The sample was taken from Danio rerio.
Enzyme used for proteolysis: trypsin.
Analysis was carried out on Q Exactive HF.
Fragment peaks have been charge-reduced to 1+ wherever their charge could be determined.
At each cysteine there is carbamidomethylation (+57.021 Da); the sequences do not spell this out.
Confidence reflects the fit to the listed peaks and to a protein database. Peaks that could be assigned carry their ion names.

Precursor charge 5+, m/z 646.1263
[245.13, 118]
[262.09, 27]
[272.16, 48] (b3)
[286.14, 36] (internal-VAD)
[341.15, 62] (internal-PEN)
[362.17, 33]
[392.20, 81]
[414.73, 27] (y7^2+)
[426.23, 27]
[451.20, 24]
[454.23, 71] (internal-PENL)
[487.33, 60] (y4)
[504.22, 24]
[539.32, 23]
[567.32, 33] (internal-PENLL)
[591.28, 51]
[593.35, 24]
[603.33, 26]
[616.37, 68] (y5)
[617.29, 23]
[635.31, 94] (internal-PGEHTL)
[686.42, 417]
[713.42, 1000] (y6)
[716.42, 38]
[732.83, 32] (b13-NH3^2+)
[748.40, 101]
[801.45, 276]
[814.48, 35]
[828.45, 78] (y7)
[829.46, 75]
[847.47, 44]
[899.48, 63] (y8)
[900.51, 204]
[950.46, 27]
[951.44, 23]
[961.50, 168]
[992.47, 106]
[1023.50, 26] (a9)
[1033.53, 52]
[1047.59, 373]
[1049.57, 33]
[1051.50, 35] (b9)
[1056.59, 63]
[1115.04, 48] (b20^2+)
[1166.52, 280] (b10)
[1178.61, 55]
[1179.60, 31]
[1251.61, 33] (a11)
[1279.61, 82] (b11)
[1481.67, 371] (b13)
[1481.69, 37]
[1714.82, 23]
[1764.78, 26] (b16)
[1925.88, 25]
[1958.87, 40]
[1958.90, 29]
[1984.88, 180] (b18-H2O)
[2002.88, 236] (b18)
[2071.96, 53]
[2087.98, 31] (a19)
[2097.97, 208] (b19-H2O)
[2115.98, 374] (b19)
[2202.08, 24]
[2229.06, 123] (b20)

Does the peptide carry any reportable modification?
No, nothing to report.

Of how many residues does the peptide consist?
Length: 29 residues.

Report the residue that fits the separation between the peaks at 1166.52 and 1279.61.
Difference 113.09, in line with leucine or isoleucine (L/I) (residue mass 113.08).

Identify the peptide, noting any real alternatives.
{"TAVIDHHNYDISDPGEHTLIVADPENLLK": 0.99}